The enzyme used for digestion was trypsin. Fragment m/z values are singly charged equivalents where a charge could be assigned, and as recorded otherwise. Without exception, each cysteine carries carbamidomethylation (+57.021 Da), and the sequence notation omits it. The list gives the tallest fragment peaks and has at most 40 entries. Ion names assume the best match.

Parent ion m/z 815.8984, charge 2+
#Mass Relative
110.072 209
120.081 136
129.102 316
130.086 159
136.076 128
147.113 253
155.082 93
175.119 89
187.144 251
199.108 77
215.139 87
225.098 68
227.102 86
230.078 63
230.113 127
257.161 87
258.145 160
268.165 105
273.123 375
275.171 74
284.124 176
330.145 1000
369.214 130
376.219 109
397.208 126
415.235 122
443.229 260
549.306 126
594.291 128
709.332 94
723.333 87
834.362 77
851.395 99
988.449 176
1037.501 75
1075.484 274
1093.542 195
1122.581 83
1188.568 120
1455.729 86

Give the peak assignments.
330.145 b3
273.123 b2
129.102 y1-18
1075.484 y9
443.229 b4
147.113 y1
110.072 Imm-H
988.449 y8
258.145 y2-17
130.086 y1-17
120.081 Imm-F
594.291 y5
230.113 int. TQ
415.235 a4
1188.568 y10
376.219 y3
268.165 int. PGL
851.395 y7
155.082 int. PG
257.161 y2-18
723.333 y6
1455.729 y13
834.362 y7-17
1037.501 b9
275.171 y2
225.098 int. SH

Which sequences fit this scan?
[+27.9949]-FPGLLSHQESMTQK, probability 90%

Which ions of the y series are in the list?
y1, y2, y3, y5, y6, y7, y8, y9, y10 and y13.

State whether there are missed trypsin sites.
Zero.

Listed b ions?
b2, b3, b4 and b9.

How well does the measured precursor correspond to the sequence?
The mass error is +0.1 ppm, as the calculated m/z is 815.8983.